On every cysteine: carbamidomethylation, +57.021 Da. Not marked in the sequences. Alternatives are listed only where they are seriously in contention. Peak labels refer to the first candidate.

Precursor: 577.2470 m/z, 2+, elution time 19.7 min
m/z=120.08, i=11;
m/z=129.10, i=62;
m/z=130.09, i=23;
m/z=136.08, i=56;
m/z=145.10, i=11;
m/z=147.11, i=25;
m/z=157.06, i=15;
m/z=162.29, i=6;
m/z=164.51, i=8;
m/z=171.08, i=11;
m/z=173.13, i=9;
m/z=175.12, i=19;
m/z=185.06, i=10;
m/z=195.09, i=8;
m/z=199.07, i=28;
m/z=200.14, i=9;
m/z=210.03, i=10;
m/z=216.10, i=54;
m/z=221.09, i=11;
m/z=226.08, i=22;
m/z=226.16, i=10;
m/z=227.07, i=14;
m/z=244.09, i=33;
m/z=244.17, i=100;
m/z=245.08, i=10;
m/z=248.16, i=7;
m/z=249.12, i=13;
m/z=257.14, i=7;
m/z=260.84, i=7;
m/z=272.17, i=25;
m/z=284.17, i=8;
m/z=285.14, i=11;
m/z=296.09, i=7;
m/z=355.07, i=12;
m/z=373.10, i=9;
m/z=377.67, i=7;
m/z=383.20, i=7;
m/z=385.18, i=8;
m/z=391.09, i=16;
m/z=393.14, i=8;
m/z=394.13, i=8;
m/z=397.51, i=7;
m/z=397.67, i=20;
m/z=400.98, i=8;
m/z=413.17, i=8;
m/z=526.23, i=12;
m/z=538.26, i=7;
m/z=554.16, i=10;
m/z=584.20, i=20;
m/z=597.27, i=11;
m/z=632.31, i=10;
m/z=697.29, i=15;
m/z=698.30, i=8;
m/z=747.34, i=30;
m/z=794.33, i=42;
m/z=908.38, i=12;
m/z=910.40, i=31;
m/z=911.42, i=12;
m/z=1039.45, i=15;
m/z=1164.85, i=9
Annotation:
147.11: y1 +K
244.17: y2 +P
632.31: y5 +DCI
747.34: y6 +D
910.40: y7 +Y
1039.45: y8 +E
244.09: b2 +NE
129.10: y1-18
130.09: y1-17
226.16: y2-18
226.08: b2-18
227.07: b2-17
216.10: a2
391.09: internal-DDC
394.13: internal-YDD
554.16: internal-YDDC
136.08: Y immonium
Likeliest peptide: NEYDDCIPK
Certainty: confident, 99%
Mods: only the fixed ones; Monoisotopic mass: 1152.4757 Da; Precursor error: +3.2 ppm; Share of listed intensity explained: 51%; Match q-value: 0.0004; Neutral mass: 1152.479 Da

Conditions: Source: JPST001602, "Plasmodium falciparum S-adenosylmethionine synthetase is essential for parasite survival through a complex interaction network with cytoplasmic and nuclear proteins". Conditions of this sample: organism: Plasmodium falciparum; strain: NF54; extract: streptavidin pull-down of biotinylated proteins; method: nanoLC-MS/MS Orbitrap Exploris 480 DDA positive mode. Cleaved with trypsin. Fragmented using HCD.